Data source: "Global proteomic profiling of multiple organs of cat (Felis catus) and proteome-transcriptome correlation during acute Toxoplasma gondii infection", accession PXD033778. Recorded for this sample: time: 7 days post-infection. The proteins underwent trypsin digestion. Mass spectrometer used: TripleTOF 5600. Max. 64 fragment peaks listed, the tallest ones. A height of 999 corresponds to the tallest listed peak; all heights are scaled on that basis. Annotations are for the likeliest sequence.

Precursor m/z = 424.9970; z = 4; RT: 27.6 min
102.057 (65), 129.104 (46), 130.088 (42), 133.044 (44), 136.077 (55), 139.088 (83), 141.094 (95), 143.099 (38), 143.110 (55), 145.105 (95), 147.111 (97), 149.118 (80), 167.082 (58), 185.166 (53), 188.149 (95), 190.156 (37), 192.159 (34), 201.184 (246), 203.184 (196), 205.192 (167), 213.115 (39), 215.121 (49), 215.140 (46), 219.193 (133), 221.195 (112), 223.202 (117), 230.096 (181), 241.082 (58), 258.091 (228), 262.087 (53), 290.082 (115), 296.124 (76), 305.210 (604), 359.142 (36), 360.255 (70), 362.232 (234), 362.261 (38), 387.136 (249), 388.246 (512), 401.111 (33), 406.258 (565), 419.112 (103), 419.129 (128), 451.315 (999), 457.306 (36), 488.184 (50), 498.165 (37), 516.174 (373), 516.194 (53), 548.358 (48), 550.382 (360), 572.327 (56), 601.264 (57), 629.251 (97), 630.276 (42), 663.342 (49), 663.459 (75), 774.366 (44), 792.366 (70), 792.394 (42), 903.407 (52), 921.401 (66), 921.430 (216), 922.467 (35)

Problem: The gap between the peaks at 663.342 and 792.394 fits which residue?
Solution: gap=129.052; residue=glutamate (E); residue mass=129.043

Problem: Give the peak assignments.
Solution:
- 133.04: imm. C(cam)
- 305.21: cleaved tag
- 406.26: b1
- 451.32: y1
- 516.17: internal PC[Carbamidomethyl]EE
- 550.38: y2
- 663.34: b3
- 663.46: y3
- 774.37: b4-18
- 792.39: b4
- 903.41: b5-18
- 921.43: b5

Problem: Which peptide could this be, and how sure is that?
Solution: {"[iTRAQ8plex]-TPC[Carbamidomethyl]EEILVK[iTRAQ8plex]": "confident"}